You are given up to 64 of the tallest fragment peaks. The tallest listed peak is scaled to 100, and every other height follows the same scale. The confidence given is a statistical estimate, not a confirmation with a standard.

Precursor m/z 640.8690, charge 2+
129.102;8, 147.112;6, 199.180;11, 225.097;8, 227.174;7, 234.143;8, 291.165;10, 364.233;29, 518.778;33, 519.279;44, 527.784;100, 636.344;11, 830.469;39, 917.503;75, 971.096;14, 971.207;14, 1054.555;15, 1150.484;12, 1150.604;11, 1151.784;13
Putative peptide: LIHSGQLLQGSK
P(correct): 99%
Formula: C56H97N17O17
Matched intensity: 77%
Backbone bonds with an ion: 7 of 11
From protein: Ubiquitin (SS50377_19132, V6LAD8)
Location: 43-54
Organism: Spironucleus salmonicida
Neutral mass: 1279.723 Da
Marked peaks:
| m/z | ion |
|---|---|
| 129.10 | y(1)-H2O |
| 147.11 | y(1) |
| 199.18 | a(2) |
| 225.10 | int. HS |
| 227.17 | b(2) |
| 234.14 | y(2) |
| 291.17 | y(3) |
| 364.23 | b(3) |
| 518.78 | y(10)-H2O²⁺ |
| 527.78 | y(10)²⁺ |
| 636.34 | b(6) |
| 830.47 | y(8) |
| 917.50 | y(9) |
| 1054.56 | y(10) |

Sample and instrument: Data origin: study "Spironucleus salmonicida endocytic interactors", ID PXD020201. Organism(s): Spironucleus salmonicida. Recorded for this sample: extract: native anti-HA co-immunoprecipitation eluate. Protease used: trypsin. Spectrometer: Orbitrap Fusion Lumos.